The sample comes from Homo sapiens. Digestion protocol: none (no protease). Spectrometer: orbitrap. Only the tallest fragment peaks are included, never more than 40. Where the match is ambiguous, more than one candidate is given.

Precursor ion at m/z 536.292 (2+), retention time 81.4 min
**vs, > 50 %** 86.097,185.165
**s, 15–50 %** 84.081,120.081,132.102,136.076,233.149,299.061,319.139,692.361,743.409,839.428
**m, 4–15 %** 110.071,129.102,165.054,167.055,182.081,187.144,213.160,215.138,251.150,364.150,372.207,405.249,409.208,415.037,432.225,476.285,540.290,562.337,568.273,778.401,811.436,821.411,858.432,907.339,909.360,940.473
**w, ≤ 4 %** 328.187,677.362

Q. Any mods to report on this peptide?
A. No modification to report.

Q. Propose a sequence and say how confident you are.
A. KYIATDFTL, almost certain, 99%

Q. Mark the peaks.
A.
immonium L/I 86.097
y(1) 132.102
immonium F 120.081
b(6) 692.361
immonium K-NH3 84.081
y(2) 233.149
immonium Y 136.076
b(7) 839.428
b(3) 405.249
y(2)-H2O 215.138
a(7) 811.436
b(7)-H2O 821.411
int. TDF 364.150
b(4) 476.285
b(8) 940.473